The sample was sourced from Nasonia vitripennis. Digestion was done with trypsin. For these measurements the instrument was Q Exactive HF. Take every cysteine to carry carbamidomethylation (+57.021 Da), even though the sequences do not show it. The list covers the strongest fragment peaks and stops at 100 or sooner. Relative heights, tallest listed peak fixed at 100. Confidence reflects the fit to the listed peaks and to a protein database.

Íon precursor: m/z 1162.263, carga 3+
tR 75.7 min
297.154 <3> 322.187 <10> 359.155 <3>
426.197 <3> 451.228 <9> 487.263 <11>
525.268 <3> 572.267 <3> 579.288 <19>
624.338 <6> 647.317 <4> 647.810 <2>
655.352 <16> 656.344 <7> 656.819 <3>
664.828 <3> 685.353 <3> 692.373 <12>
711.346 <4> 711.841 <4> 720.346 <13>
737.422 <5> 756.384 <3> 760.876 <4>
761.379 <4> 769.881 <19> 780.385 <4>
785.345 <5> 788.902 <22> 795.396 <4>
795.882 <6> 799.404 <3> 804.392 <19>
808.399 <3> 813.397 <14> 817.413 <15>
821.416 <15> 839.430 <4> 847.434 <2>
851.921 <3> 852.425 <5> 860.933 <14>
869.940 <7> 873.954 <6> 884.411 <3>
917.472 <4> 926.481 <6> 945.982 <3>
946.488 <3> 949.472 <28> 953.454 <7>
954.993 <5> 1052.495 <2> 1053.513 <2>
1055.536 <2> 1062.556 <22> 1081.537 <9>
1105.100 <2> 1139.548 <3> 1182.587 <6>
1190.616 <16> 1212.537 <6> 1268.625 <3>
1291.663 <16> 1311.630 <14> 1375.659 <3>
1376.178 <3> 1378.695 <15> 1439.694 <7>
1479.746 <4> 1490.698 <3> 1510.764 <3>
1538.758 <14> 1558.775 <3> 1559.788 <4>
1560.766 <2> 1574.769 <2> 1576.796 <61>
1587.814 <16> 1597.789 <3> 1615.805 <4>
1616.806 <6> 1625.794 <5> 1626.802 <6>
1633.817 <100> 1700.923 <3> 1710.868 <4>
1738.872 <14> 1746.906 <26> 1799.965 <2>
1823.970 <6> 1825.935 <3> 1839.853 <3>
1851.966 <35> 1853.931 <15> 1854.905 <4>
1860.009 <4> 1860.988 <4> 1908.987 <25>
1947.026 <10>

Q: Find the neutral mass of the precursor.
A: With 1.00728 as the proton mass, (m/z − 1.00728) × 3 = 3483.767 Da.

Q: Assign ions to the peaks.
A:
322.187: y2 +FR
451.228: y3 +E
579.288: y4 +Q
692.373: y5 +I
821.416: y6 +E
949.472: y7 +Q
1062.556: y8 +I
1190.616: y9 +Q
1291.663: y10 +T
1378.695: y11 +S
1479.746: y12 +T
1576.796: y13 +P
788.902: y13 2+
1633.817: y14 +G
817.413: y14 2+
1746.906: y15 +L
873.954: y15 2+
1947.026: y17 +SL
487.263: b5
655.352: b7 +PA
839.430: b9 +PS
1081.537: b11 +NQ
1182.587: b12 +T
1311.630: b13 +E
1439.694: b14 +Q
720.346: b14 2+
1538.758: b15 +V
769.881: b15 2+
1625.794: b16 +S
813.397: b16 2+
1738.872: b17 +L
869.940: b17 2+
1851.966: b18 +L
926.481: b18 2+
1908.987: b19 +G
954.993: b19 2+
804.392: y6-NH3
1558.775: y13-H2O
780.385: y13-NH3 2+
1615.805: y14-H2O
647.317: b13-H2O 2+
647.810: b13-NH3 2+
711.346: b14-H2O 2+
711.841: b14-NH3 2+
760.876: b15-H2O 2+
860.933: b17-H2O 2+
917.472: b18-H2O 2+
945.982: b19-H2O 2+
1510.764: a15
1597.789: a16
1710.868: a17
1823.970: a18
359.155: QTE internal
761.379: b15-H2O 2+ isotope
946.488: b19-H2O 2+ isotope
1559.788: y13-H2O isotope
1616.806: y14-H2O isotope
1626.802: b16 isotope

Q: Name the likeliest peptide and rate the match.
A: TAASRPAPSNQTEQVSLLGPTSTQIQEIQEFR (confidence 99%)

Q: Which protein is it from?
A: Adenylyl cyclase-associated protein (A0A7M7QVC2), residues 756 to 787 (shared; other genes: 3).

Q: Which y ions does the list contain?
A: y2, y3, y4, y5, y6, y7, y8, y9, y10, y11, y12, y13, y14, y15 and y17.

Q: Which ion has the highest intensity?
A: For m/z 1633.817, the assignment is y14: the last 14 residues (GPTSTQIQEIQEFR), charge 1+.

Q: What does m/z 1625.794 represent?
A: The peak at m/z 1625.794 is assigned to b16, which represents the first 16 residues (TAASRPAPSNQTEQVS), charge 1+.